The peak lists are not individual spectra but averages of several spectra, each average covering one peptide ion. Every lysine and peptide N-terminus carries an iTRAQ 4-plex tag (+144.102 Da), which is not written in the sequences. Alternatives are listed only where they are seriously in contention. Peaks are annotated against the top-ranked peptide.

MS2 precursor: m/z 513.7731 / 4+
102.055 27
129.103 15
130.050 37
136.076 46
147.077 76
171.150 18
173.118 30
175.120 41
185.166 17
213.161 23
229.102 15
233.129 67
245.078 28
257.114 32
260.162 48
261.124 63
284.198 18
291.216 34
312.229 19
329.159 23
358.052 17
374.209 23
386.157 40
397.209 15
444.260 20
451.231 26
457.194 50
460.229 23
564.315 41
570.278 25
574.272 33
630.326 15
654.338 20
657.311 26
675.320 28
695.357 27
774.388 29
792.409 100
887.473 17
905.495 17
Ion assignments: y1 +R = 175.120, y3 +FE = 451.231, y4 +L = 564.315, y5 +M = 695.357, y6 +P = 792.409, y7 +L = 905.495, b3 +NSN = 460.229, b4 +N = 574.272, b5 +T = 675.320, b6 +V = 774.388, b7 +L = 887.473, b2-NH3 = 329.159, b5-H2O = 657.311, LPY internal = 374.209, imm. E = 102.055, imm. Y = 136.076
Candidates, best first:
1. NSNNTVLPYLPMLFER - confident
PTMs: only the fixed ones | Formula: C90[13C]3H146N23[15N]O26S | Theoretical neutral mass: 2051.0632 Da | Share of listed intensity explained: 42% | Order not shown by the fragments: N1-N3, P8-Y9, F14-E15

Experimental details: Sample from Plasmodium falciparum. The fragmentation method was HCD.